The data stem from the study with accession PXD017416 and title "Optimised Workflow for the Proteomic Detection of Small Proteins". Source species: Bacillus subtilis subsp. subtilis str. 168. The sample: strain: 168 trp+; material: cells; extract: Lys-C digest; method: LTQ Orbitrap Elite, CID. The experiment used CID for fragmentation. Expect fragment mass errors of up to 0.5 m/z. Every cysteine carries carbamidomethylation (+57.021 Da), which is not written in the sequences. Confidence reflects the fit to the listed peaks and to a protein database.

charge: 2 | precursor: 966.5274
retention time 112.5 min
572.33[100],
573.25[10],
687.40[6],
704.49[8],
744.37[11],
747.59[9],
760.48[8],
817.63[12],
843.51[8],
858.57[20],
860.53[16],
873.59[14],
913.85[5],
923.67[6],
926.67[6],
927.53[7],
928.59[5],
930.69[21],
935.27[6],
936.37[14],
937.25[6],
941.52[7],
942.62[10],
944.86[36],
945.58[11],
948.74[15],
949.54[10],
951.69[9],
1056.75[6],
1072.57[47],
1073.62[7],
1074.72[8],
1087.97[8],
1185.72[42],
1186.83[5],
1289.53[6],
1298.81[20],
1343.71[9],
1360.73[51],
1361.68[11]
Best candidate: no reliable match